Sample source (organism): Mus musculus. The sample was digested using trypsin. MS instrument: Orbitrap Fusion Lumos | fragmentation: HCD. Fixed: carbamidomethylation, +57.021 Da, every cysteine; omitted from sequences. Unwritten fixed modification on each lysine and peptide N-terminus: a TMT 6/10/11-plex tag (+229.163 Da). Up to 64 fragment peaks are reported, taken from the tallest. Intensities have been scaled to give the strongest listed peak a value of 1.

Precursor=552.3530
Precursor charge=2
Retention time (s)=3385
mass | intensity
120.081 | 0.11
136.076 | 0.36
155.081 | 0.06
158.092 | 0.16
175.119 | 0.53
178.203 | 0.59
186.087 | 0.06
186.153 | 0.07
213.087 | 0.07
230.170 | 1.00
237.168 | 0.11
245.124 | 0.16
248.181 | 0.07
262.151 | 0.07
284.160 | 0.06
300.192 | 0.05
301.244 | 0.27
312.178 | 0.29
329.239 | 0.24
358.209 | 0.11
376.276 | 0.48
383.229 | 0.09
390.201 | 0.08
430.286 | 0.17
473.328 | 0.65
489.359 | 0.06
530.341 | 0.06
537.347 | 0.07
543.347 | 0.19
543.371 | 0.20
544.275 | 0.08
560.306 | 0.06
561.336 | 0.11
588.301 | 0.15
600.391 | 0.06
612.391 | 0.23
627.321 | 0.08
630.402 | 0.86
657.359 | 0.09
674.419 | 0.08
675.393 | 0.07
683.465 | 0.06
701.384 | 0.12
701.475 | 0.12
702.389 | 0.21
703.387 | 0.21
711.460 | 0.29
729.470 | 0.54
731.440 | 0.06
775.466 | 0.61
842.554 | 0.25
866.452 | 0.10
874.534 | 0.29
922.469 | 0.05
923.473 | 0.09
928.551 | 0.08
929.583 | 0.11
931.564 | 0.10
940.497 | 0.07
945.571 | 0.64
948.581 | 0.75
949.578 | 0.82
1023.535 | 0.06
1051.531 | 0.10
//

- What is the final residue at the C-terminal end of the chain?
  Arginine, written R.

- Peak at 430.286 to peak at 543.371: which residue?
  The gap is 113.085, which matches leucine or isoleucine (L/I), residue mass 113.084.

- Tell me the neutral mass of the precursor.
  It is 1102.691 Da, since (m/z − 1.00728) × 2 gives that value.

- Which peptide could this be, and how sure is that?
  #1 VTLSVLSR: 0.99

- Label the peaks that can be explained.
  230.170 tag ion; 630.402 b4; 775.466 y7; 729.470 b5; 175.119 y1; 711.460 b5-H2O; 301.244 a1; 842.554 b6; 329.239 b1; 612.391 b4-H2O; 543.371 b3; 543.347 prec-H2O 2+; 430.286 b2; 158.092 y1-NH3; 245.124 y2-NH3; 701.475 a5; 561.336 y5; 358.209 y3-NH3; 929.583 b7; 674.419 y6; 262.151 y2; 300.192 int LSV

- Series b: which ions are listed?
  b1, b2, b3, b4, b5, b6 and b7.